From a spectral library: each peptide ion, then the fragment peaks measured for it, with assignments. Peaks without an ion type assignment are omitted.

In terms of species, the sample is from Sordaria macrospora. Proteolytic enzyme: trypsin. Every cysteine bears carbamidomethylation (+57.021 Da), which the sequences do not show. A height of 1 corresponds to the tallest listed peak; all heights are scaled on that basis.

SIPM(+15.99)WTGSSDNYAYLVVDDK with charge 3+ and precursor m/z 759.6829
Masse 159.092 Int. 0.09 imm(W)
Masse 173.128 Int. 0.49 a2+
Masse 185.165 Int. 0.06 internal LV-CO
Masse 199.144 Int. 0.02 internal VV
Masse 201.123 Int. 0.15 b2+
Masse 203.066 Int. 0.02 internal SD
Masse 207.113 Int. 0.09 internal YA-CO
Masse 213.159 Int. 0.06 internal LV
Masse 230.076 Int. 0.05 internal DN
Masse 235.107 Int. 0.08 internal YA
Masse 244.128 Int. 0.02 y2-H2O+
Masse 245.095 Int. 0.26 internal PM(+15.99)
Masse 249.161 Int. 0.10 internal YL-CO
Masse 262.140 Int. 0.33 y2+
Masse 277.154 Int. 0.13 internal YL
Masse 317.108 Int. 0.03 internal SDN
Masse 348.192 Int. 0.10 internal AYL
Masse 359.158 Int. 0.02 y3-H2O+
Masse 376.225 Int. 0.09 internal YLV
Masse 377.167 Int. 0.39 y3+
Masse 431.172 Int. 0.18 internal PM(+15.99)W
Masse 445.206 Int. 0.02 b4+
Masse 447.259 Int. 0.09 internal AYLV
Masse 458.219 Int. 0.02 y4-H2O+
Masse 476.234 Int. 0.50 y4+
Masse 532.222 Int. 0.15 internal PM(+15.99)WT
Masse 575.303 Int. 0.60 y5+
Masse 631.288 Int. 0.03 b5+
Masse 688.388 Int. 0.62 y6+
Masse 833.434 Int. 0.26 y7-H2O+
Masse 851.449 Int. 1.00 y7+
Masse 922.489 Int. 0.73 y8+
Masse 1085.548 Int. 0.20 y9+
Masse 1174.469 Int. 0.03 b11-H2O+
Masse 1192.478 Int. 0.10 b11+
Masse 1199.579 Int. 0.04 y10+
Match probability: 0.99

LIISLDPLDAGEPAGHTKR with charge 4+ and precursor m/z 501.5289
Masse 141.102 Int. 0.02 internal PA-CO
Masse 159.077 Int. 0.07 internal DA-CO
Masse 169.097 Int. 0.01 internal PA
Masse 173.129 Int. 0.08 internal IS-CO
Masse 175.119 Int. 0.08 y1+
Masse 183.112 Int. 0.02 internal IS-H2O
Masse 183.149 Int. 0.06 internal PL-CO
Masse 187.072 Int. 0.13 internal DA
Masse 199.181 Int. 0.21 a2+
Masse 201.123 Int. 0.08 internal IS
Masse 211.144 Int. 0.03 internal PL
Masse 227.175 Int. 0.16 b2+
Masse 229.119 Int. 0.02 internal LD
Masse 244.093 Int. 0.07 internal DAG
Masse 296.197 Int. 0.05 internal IIS-H2O
Masse 299.676 Int. 0.01 y5++
Masse 314.207 Int. 0.01 internal IIS
Masse 316.152 Int. 0.05 internal SLD
Masse 326.172 Int. 0.11 internal LDP
Masse 335.192 Int. 0.03 y6++
Masse 340.260 Int. 0.03 b3+
Masse 373.136 Int. 0.03 internal DAGE
Masse 404.261 Int. 0.04 y3+
Masse 409.279 Int. 0.04 b4-H2O+
Masse 427.291 Int. 0.02 b4+
Masse 429.235 Int. 0.09 internal ISLD
Masse 441.196 Int. 0.02 internal DPLD
Masse 541.319 Int. 0.02 y4+
Masse 598.342 Int. 0.09 y5+
Masse 637.390 Int. 0.03 b6-H2O+
Masse 655.405 Int. 0.10 b6+
Masse 669.382 Int. 0.07 y6+
Masse 748.417 Int. 0.04 y7-H2O+
Masse 749.406 Int. 0.02 y7-NH3+
Masse 752.454 Int. 0.02 b7+
Masse 766.432 Int. 1.00 y7+
Masse 877.466 Int. 0.06 y8-H2O+
Masse 895.471 Int. 0.02 y8+
Masse 1023.524 Int. 0.17 y10+
Masse 1138.547 Int. 0.27 y11+
Masse 1251.649 Int. 0.03 y12+
Masse 1330.690 Int. 0.02 y13-H2O+
Masse 1348.698 Int. 0.15 y13+
Masse 1463.722 Int. 0.02 y14+
Match probability: 0.99

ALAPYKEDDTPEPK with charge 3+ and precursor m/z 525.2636
Masse 129.102 Int. 0.24 y1-H2O+
Masse 130.086 Int. 0.01 y1-NH3+
Masse 136.075 Int. 0.07 imm(Y)
Masse 141.102 Int. 0.08 internal AP-CO
Masse 147.113 Int. 0.06 y1+
Masse 157.133 Int. 1.00 a2+
Masse 169.097 Int. 0.09 internal AP
Masse 185.128 Int. 0.83 b2+
Masse 226.154 Int. 0.11 y2-H2O+
Masse 227.102 Int. 0.04 internal PE
Masse 233.128 Int. 0.21 internal PY-CO
Masse 244.165 Int. 0.70 y2+
Masse 256.165 Int. 0.07 b3+
Masse 261.123 Int. 0.10 internal PY
Masse 292.164 Int. 0.07 internal YK
Masse 332.160 Int. 0.03 internal APY
Masse 355.199 Int. 0.03 y3-H2O+
Masse 389.218 Int. 0.06 internal PYK
Masse 421.205 Int. 0.01 internal YKE
Masse 460.255 Int. 0.02 internal APYK
Masse 470.259 Int. 0.19 y4+
Masse 488.199 Int. 0.03 internal KEDD
Masse 518.261 Int. 0.04 internal PYKE
Masse 529.751 Int. 0.06 y9++
Masse 571.308 Int. 0.23 y5+
Masse 611.286 Int. 0.04 y10++
Masse 686.334 Int. 0.11 y6+
Masse 748.313 Int. 0.08 internal PYKEDD
Masse 801.361 Int. 0.13 y7+
Masse 912.386 Int. 0.04 y8-H2O+
Masse 930.402 Int. 0.39 y8+
Masse 1040.479 Int. 0.02 y9-H2O+
Masse 1058.500 Int. 0.37 y9+
Masse 1221.566 Int. 0.15 y10+
Masse 1318.612 Int. 0.27 y11+
Masse 1389.646 Int. 0.15 y12+
Match probability: 0.99